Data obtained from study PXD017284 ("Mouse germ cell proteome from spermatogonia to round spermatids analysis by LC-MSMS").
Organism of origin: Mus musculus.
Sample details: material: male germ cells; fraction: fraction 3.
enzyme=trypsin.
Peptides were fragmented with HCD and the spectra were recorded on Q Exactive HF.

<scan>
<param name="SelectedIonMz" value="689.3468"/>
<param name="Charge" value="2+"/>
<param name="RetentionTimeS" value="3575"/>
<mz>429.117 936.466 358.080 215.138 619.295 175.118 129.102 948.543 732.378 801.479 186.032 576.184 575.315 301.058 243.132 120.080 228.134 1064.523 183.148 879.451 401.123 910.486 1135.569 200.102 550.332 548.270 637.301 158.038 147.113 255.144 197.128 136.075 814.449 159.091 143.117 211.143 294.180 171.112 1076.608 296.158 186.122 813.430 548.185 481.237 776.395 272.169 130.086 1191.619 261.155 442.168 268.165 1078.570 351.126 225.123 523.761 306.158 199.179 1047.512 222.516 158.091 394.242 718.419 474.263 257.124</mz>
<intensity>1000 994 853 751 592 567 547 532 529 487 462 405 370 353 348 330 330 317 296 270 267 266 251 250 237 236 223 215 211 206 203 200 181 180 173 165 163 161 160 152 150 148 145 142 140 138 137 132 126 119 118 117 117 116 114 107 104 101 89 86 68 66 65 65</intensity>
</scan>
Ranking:
1) ELAQGFLANQMR, probability 99%
Modifications: none
Precursor mass error: -5.8 ppm
Matched intensity: 33%
Cleavages seen: 8 of 11
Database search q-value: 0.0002
Protein match: RB1-inducible coiled-coil protein 1 (Rb1cc1, Q9ESK9)
Organism: Mus musculus
Stretches of unproven order: E1-L2, A8-Q10
Matched peaks:
175.118  y1
306.158  y2
619.295  y5
732.378  y6
879.451  y7
936.466  y8
1064.523  y9
1135.569  y10
243.132  b2
158.091  y1-NH3
225.123  b2-H2O
296.158  b3-H2O
481.237  b5-H2O
215.138  a2
257.124  int. AQG
120.080  imm. F